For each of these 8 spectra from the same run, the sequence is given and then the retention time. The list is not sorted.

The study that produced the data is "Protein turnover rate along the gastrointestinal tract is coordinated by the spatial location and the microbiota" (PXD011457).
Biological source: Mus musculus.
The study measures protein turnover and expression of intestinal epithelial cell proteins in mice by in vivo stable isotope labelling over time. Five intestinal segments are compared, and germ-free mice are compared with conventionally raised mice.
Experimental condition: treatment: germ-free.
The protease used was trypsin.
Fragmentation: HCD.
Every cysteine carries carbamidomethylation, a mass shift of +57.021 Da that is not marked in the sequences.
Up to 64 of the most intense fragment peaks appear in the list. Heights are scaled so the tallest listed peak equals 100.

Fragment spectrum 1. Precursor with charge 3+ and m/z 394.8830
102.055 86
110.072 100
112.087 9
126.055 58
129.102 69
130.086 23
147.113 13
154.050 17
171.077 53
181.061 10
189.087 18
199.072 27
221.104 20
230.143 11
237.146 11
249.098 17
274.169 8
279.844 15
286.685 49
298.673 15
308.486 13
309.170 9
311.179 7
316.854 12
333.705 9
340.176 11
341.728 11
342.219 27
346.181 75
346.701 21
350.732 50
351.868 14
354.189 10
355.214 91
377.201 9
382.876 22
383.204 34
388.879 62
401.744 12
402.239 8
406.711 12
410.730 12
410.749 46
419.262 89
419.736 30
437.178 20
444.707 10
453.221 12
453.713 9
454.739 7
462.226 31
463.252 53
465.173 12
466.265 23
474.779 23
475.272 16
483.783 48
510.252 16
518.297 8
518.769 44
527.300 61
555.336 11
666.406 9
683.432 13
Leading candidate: ESEHQRRLK
Estimated confidence: 0.99
Also possible: none in contention
Ions assigned: a(1) at 102.055, immonium H at 110.072, immonium R-NH3 at 112.087, y(1)-H2O at 129.102, y(1)-NH3 at 130.086, y(1) at 147.113, a(2) at 189.087, b(2)-H2O at 199.072, y(6)^3 at 279.844, y(5)-NH3^2 at 342.219, y(5)^2 at 350.732, y(8)^3 at 351.868, parent-H2O^3 at 388.879, y(6)-NH3^2 at 410.749, y(6)^2 at 419.262, b(7)-H2O^2 at 453.221, b(7)-NH3^2 at 453.713, b(7)^2 at 462.226, b(4)-H2O at 465.173, y(7)-H2O^2 at 474.779, y(7)-NH3^2 at 475.272, y(7)^2 at 483.783, b(8)-NH3^2 at 510.252, y(8)-H2O^2 at 518.297, b(8)^2 at 518.769, y(8)^2 at 527.300, y(5)-NH3 at 683.432
Eluted at 4.0 min

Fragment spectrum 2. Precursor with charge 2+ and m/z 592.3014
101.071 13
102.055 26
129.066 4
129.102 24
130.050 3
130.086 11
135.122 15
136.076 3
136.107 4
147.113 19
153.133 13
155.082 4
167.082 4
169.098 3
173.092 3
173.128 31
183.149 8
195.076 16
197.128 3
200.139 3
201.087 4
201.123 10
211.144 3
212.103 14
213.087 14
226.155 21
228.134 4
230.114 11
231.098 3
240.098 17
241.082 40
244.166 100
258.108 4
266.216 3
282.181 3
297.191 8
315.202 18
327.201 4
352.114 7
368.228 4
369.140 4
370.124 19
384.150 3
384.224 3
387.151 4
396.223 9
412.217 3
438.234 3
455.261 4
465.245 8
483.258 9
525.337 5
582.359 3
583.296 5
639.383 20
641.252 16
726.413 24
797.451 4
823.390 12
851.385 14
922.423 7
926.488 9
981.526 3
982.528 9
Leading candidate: QEEASGGPLAPK
Estimated confidence: 0.99
Also possible: none in contention
Ions assigned: a(1) at 101.071, immonium E at 102.055, y(1)-H2O at 129.102, y(1)-NH3 at 130.086, y(1) at 147.113, internal-GP at 155.082, internal-AP at 169.098, internal-EA-CO at 173.092, internal-PL-CO at 183.149, internal-EA at 201.087, internal-PL at 211.144, internal-GGP at 212.103, y(2)-H2O at 226.155, a(2) at 230.114, b(2)-H2O at 240.098, b(2)-NH3 at 241.082, y(2) at 244.166, b(2) at 258.108, internal-PLA at 282.181, y(3)-H2O at 297.191, y(3) at 315.202, b(3)-H2O at 369.140, b(3)-NH3 at 370.124, b(3) at 387.151, y(5) at 525.337, y(6) at 582.359, parent-H2O^2 at 583.296, y(7) at 639.383, b(7)-H2O at 641.252, y(8) at 726.413, y(9) at 797.451, b(9)-H2O at 851.385, b(10)-H2O at 922.423, y(10) at 926.488
Eluted at 17.4 min

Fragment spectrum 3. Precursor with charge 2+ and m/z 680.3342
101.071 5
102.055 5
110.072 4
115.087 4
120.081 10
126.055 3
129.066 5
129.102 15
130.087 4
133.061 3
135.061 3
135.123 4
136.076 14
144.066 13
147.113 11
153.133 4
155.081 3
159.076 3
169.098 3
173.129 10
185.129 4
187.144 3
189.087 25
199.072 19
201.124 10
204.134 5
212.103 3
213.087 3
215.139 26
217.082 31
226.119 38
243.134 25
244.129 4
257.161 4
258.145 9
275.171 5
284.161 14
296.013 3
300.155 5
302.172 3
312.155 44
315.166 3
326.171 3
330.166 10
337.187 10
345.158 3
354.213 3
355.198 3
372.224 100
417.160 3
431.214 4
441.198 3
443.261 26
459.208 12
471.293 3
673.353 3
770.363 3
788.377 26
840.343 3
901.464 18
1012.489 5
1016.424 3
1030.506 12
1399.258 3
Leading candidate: DTIEIDTEAPQK
Estimated confidence: 0.99
Also possible: none in contention
Ions assigned: immonium Q at 101.071, immonium E at 102.055, y(1)-H2O at 129.102, y(1)-NH3 at 130.087, y(1) at 147.113, internal-AP at 169.098, internal-TI-CO at 187.144, a(2) at 189.087, b(2)-H2O at 199.072, internal-TI at 215.139, b(2) at 217.082, internal-PQ at 226.119, internal-IE at 243.134, y(2)-H2O at 257.161, y(2)-NH3 at 258.145, y(2) at 275.171, a(3) at 302.172, b(3)-H2O at 312.155, b(3) at 330.166, y(3)-H2O at 354.213, y(3)-NH3 at 355.198, y(3) at 372.224, internal-DTEA at 417.160, a(4) at 431.214, b(4)-H2O at 441.198, y(4) at 443.261, b(4) at 459.208, y(6) at 673.353, b(7)-H2O at 770.363, y(8) at 901.464, y(9)-H2O at 1012.489, y(9) at 1030.506
Eluted at 31.1 min

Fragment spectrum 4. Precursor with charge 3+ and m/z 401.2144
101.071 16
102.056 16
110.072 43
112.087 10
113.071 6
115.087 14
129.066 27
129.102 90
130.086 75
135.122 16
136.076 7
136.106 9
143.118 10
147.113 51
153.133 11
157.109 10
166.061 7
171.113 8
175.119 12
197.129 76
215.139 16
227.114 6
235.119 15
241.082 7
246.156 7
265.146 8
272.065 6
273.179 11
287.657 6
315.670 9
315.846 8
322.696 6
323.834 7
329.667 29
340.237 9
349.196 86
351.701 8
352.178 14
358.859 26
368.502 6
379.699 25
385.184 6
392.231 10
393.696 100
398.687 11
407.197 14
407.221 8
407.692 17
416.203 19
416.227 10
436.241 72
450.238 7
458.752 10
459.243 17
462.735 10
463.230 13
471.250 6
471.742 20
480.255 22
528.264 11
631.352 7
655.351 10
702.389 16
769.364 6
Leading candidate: EIQERQRDK
Estimated confidence: 0.98
Also possible: none in contention
Ions assigned: immonium Q at 101.071, a(1) at 102.056, immonium R-NH3 at 112.087, y(1)-H2O at 129.102, y(1)-NH3 at 130.086, y(1) at 147.113, a(2) at 215.139, y(5)^2 at 351.701, y(6)-H2O^2 at 407.221, y(6)^2 at 416.227, y(7)-H2O^2 at 471.250, y(7)-NH3^2 at 471.742, y(7)^2 at 480.255, b(8)^2 at 528.264, y(5) at 702.389
Eluted at 4.1 min

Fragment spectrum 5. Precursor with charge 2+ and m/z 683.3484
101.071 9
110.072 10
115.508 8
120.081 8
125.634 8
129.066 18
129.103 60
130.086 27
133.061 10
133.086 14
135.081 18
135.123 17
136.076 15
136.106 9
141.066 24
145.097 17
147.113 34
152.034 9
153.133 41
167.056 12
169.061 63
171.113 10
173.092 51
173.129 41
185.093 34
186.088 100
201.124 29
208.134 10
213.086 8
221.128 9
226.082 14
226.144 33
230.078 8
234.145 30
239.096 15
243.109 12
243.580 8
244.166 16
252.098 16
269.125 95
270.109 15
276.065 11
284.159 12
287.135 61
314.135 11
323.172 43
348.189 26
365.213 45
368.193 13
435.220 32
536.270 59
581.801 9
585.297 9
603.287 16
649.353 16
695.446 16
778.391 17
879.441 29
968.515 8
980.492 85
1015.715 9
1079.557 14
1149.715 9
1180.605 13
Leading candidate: GQTVTTEITSNSK
Estimated confidence: 0.99
Also possible: none in contention
Ions assigned: immonium Q at 101.071, y(1)-H2O at 129.103, y(1)-NH3 at 130.086, y(1) at 147.113, b(2)-NH3 at 169.061, internal-TV-CO at 173.129, b(2) at 186.088, internal-TV at 201.124, y(2) at 234.145, b(3)-H2O at 269.125, b(3)-NH3 at 270.109, b(3) at 287.135, y(3) at 348.189, b(4)-H2O at 368.193, y(4) at 435.220, y(5) at 536.270, y(11)-H2O^2 at 581.801, y(6) at 649.353, y(7) at 778.391, y(8) at 879.441, y(9) at 980.492, y(10) at 1079.557, y(11) at 1180.605
Eluted at 23.1 min

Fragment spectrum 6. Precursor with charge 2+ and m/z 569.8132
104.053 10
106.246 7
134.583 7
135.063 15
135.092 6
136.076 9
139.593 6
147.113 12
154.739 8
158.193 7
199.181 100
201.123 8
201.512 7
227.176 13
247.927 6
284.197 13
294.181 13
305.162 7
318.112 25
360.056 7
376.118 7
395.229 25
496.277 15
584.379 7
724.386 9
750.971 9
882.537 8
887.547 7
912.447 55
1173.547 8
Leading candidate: ILGMEVTTFK
Estimated confidence: 0.99
Also possible: none in contention
Ions assigned: immonium M at 104.053, y(1) at 147.113, a(2) at 199.181, internal-VT at 201.123, b(2) at 227.176, b(3) at 284.197, y(2) at 294.181, internal-GME at 318.112, y(3) at 395.229, y(4) at 496.277, y(6) at 724.386, y(8) at 912.447
Eluted at 51.6 min

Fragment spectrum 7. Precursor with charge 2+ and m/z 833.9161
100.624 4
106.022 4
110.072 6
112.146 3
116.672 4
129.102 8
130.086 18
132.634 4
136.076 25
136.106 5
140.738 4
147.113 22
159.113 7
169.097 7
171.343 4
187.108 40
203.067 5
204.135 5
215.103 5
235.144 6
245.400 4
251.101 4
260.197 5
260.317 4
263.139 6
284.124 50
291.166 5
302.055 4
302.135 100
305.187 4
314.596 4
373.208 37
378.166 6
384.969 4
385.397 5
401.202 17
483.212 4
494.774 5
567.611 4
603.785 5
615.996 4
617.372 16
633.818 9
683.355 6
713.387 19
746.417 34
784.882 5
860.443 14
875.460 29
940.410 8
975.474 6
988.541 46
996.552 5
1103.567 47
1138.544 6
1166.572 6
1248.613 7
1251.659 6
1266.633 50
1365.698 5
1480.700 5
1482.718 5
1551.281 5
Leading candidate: VSDVYDIEERLGSGK
Estimated confidence: 0.99
Also possible: none in contention
Ions assigned: y(1)-H2O at 129.102, y(1)-NH3 at 130.086, immonium Y at 136.076, y(1) at 147.113, a(2) at 159.113, b(2)-H2O at 169.097, b(2) at 187.108, internal-SD at 203.067, y(2) at 204.135, internal-DV at 215.103, internal-VY-CO at 235.144, internal-VY at 263.139, b(3)-H2O at 284.124, y(3) at 291.166, b(3) at 302.135, a(4) at 373.208, internal-DVY at 378.166, b(4) at 401.202, y(9)^2 at 494.774, b(10)^2 at 603.785, y(6) at 617.372, y(11)^2 at 633.818, y(12)^2 at 683.355, y(7) at 746.417, y(8) at 875.460, y(9) at 988.541, y(10) at 1103.567, y(11)-H2O at 1248.613, y(11) at 1266.633, y(12) at 1365.698
Eluted at 45.6 min

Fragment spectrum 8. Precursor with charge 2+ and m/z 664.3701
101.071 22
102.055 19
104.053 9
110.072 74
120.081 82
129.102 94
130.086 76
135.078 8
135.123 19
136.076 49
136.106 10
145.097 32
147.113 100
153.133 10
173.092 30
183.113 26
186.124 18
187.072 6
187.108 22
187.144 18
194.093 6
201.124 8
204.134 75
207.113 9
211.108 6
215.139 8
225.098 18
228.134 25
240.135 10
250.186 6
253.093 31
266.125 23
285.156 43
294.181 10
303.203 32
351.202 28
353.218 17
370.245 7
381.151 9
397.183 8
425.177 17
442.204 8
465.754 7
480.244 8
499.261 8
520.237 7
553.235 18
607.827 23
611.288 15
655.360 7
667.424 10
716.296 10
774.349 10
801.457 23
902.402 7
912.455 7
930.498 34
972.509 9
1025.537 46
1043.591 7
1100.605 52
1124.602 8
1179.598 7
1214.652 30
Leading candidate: INGLENRVEVGK
Estimated confidence: 0.99
Also possible: none in contention
Ions assigned: immonium E at 102.055, y(1)-H2O at 129.102, y(1)-NH3 at 130.086, y(1) at 147.113, y(2)-H2O at 186.124, y(2)-NH3 at 187.108, y(2) at 204.134, b(2)-NH3 at 211.108, b(2) at 228.134, b(3) at 285.156, y(3) at 303.203, y(8)^2 at 465.754, internal-ENRV at 499.261, y(11)^2 at 607.827, parent-H2O^2 at 655.360, y(7) at 801.457, y(8) at 930.498, b(9) at 1025.537, y(9) at 1043.591, y(10) at 1100.605, b(10) at 1124.602, y(11) at 1214.652
Eluted at 26.6 min